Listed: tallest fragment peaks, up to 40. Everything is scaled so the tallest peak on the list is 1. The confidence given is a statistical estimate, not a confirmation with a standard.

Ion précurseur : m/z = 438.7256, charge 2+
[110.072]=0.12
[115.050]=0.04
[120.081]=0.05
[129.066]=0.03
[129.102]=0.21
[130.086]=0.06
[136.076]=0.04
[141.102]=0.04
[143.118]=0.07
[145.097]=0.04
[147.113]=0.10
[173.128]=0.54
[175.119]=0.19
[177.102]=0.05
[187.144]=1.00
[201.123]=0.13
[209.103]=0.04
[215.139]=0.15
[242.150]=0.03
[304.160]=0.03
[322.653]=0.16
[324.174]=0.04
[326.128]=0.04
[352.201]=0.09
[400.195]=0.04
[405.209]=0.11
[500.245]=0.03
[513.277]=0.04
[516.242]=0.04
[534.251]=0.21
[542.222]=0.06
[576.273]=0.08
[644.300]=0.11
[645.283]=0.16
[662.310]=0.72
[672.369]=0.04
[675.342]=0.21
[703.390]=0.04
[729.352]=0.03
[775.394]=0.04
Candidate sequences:
1) TLQETER, 99%
PTMs: none | Elemental formula: C35H61N11O15 | Calculated monoisotopic mass: 875.4349 Da | Precursor error: +2.0 ppm | Share of listed intensity explained: 56% | From protein: Nucleolar complex-associated protein 3 (A0A0F7SE91) | Position in protein: 114-120
Fragment matches:
[110.072]=0.12 <unknown>
[115.050]=0.04 <unknown>
[120.081]=0.05 <unknown>
[129.066]=0.03 <unknown>
[129.102]=0.21 <unknown>
[130.086]=0.06 <unknown>
[136.076]=0.04 <unknown>
[141.102]=0.04 <unknown>
[143.118]=0.07 <unknown>
[145.097]=0.04 <unknown>
[147.113]=0.10 <unknown>
[173.128]=0.54 <unknown>
[175.119]=0.19 <y1>
[177.102]=0.05 <unknown>
[187.144]=1.00 <a2>
[201.123]=0.13 <unknown>
[209.103]=0.04 <unknown>
[215.139]=0.15 <b2>
[242.150]=0.03 <internal LQ>
[304.160]=0.03 <y2>
[322.653]=0.16 <y5-H2O++>
[324.174]=0.04 <unknown>
[326.128]=0.04 <unknown>
[352.201]=0.09 <unknown>
[400.195]=0.04 <unknown>
[405.209]=0.11 <y3>
[500.245]=0.03 <unknown>
[513.277]=0.04 <unknown>
[516.242]=0.04 <y4-H2O>
[534.251]=0.21 <y4>
[542.222]=0.06 <unknown>
[576.273]=0.08 <unknown>
[644.300]=0.11 <y5-H2O>
[645.283]=0.16 <y5-NH3>
[662.310]=0.72 <y5>
[672.369]=0.04 <unknown>
[675.342]=0.21 <unknown>
[703.390]=0.04 <unknown>
[729.352]=0.03 <unknown>
[775.394]=0.04 <y6>

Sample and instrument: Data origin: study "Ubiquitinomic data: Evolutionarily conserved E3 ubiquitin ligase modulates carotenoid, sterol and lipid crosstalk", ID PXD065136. In terms of species, the sample is from Phaffia rhodozyma. The study asks how the E3 ubiquitin ligase PTR1 regulates carotenoid, sterol and lipid metabolism in the astaxanthin-producing yeast Xanthophyllomyces dendrorhous. Ubiquitinated peptides from wild-type strain CBS 6938 cells were compared with those from a PTR1-disrupted mutant. Recorded for this sample: strain: CBS 6938; material: cells; time: 12 h culture; extract: K-ε-GG ubiquitin remnant peptide enrichment. Proteins were digested with trypsin. Spectra were recorded on Q Exactive HF-X using HCD fragmentation.